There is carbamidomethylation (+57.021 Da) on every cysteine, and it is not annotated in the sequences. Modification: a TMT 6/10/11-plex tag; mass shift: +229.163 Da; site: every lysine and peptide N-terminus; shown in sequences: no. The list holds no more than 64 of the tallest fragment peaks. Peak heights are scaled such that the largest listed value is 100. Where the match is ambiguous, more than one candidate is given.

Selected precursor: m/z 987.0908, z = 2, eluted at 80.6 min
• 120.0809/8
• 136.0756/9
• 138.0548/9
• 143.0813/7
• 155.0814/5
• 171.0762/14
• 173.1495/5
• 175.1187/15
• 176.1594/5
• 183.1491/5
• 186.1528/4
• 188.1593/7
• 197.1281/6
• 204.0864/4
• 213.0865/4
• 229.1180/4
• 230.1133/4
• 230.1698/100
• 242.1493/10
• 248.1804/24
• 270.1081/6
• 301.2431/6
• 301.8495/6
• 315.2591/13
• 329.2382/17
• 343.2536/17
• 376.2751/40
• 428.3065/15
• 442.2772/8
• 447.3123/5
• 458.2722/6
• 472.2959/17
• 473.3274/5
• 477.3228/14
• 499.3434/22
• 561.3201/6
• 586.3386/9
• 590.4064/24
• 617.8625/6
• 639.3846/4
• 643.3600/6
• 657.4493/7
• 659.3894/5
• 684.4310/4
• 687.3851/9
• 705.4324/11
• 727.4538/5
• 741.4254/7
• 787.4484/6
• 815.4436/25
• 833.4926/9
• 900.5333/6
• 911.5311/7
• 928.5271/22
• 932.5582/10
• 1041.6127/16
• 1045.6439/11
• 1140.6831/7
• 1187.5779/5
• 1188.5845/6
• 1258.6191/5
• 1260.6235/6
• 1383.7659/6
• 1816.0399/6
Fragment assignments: 376.28 = y1 +K, 477.32 = y2 +T, 590.41 = y3 +L, 705.43 = y4 +D, 833.49 = y5 +Q, 932.56 = y6 +V, 1045.64 = y7 +I, 343.25 = b1 +L, 472.30 = b2 +E, 586.34 = b3 +N, 687.39 = b4 +T, 815.44 = b5 +Q, 928.53 = b6 +I, 1041.61 = b7 +I, 1140.68 = b8 +V, 1383.77 = b10 +QD, 458.27 = y6-NH3^2, 315.26 = a1, 659.39 = a4, 787.45 = a5, 900.53 = a6, 230.17 = cleaved tag
Shortlist:
1. LENTQIIVQDLTK (prob. 99%)
Modified residues: only the fixed ones; Chemical formula: C82[13C]8H155N19[15N]2O27; Share of listed intensity explained: 54%; Observed mass: 1972.167 Da; Specificity: one end was not made by the enzyme

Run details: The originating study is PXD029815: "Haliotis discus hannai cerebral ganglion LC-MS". Taxonomy: Haliotis discus hannai. Experimental condition: run type: fraction series; material: cerebral ganglion; time of day: 00:00 (group D) and 12:00 (group L) mixed in TMT set. The protease used was trypsin. Spectra from LTQ FT, fragmentation method HCD.